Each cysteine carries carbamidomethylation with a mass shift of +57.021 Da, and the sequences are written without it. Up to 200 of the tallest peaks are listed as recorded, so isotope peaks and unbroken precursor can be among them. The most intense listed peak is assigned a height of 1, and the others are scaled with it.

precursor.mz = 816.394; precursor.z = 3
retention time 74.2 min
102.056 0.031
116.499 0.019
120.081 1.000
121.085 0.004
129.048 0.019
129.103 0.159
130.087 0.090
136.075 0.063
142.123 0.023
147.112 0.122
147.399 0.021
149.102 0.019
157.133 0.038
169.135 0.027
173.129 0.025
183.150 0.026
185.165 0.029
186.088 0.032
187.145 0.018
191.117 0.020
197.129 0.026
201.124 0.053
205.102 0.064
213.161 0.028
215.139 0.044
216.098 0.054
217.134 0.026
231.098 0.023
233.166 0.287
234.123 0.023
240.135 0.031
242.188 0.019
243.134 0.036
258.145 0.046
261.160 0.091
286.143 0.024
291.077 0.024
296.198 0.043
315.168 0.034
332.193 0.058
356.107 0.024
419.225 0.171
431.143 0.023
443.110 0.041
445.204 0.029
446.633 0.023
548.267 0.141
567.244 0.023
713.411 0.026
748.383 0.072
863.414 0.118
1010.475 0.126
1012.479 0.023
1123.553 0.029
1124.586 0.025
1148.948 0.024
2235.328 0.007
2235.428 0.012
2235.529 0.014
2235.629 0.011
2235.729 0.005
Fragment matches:
| m/z | ion |
|---|---|
| 147.112 | y1 |
| 332.193 | y3 |
| 419.225 | y4 |
| 548.267 | y5 |
| 748.383 | y7 |
| 863.414 | y8 |
| 1010.475 | y9 |
| 1123.553 | y10 |
| 261.160 | b2 |
| 129.103 | y1-H2O |
| 130.087 | y1-NH3 |
| 258.145 | y2-NH3 |
| 315.168 | y3-NH3 |
| 233.166 | a2 |
| 173.129 | int SI-CO |
| 186.088 | int GQ |
| 187.145 | int IT-CO |
| 197.129 | int IT-H2O |
| 201.124 | int SI |
| 215.139 | int IT |
| 216.098 | int TN |
| 243.134 | int IE |
| 431.143 | int EEDG |
| 102.056 | E immonium |
| 120.081 | F immonium |
| 121.085 | F immonium isotope |
Proposed peptide: FIEEDGSITNFALFDSIESGQK
Probability correct: 90%
Modified residues: none | Chemical formula: C109H163N25O39 | Theoretical neutral mass: 2446.1540 Da | Matched intensity: 76% | Bond coverage: 9 of 21 | Order not fixed by the main ion series: F1-I2, E3-A12, S16-I17, G20-Q21

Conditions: The sample: material: cell pellet. Digestion enzyme: trypsin. Tandem mass spectra were obtained on Q Exactive.